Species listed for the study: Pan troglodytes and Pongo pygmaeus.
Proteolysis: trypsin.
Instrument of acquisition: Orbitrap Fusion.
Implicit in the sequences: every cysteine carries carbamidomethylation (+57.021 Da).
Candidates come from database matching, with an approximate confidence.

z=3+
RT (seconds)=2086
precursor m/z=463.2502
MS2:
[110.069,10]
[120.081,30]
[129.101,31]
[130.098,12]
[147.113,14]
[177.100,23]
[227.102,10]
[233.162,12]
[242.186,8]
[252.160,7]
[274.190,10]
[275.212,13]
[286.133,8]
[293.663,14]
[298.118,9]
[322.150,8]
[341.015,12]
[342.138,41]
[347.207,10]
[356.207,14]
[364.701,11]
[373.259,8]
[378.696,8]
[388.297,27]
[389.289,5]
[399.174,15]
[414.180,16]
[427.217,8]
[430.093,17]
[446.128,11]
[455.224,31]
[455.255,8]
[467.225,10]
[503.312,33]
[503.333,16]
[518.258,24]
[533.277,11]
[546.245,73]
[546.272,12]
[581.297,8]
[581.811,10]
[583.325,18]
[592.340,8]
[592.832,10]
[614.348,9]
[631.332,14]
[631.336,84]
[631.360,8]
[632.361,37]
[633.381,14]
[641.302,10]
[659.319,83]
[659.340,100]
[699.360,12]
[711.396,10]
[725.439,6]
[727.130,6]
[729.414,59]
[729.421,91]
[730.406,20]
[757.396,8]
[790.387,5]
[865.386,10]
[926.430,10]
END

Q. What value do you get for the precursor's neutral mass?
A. 1386.729 Da, where the mass equals 3 times (m/z − 1.00728).

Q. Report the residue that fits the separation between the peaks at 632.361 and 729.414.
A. It works out to 97.053, which fits proline (P) (residue mass 97.053).

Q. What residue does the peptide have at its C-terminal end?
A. Lysine, symbol K.

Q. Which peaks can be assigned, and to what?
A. 147.113 y1 +K, 275.212 y2 +K, 388.297 y3 +I, 503.312 y4 +D, 252.160 y4^2+, 632.361 y5 +E, 729.414 y6 +P, 399.174 b4, 546.245 b5 +F, 659.340 b6 +L, 378.696 b7^2+ +P, 129.101 y1-18, 614.348 y5-18, 711.396 y6-18, 356.207 y6-18^2+, 583.325 y10-18^2+, 177.100 a2, 631.336 a6, 110.069 imm H, 120.081 imm F

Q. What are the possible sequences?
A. GFHGFLPEDIKK, 99%

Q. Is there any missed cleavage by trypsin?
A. Missed cleavages: 1; C-terminal to K11.

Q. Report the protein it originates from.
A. E3 ubiquitin-protein ligase PHF7 (PHF7, G2HGP1, Pan troglodytes), residues 77 to 88 (shared; other genes: 2).

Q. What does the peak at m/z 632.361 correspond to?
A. Peak at m/z 632.361, assigned y5: the last 5 residues (EDIKK), charge 1+.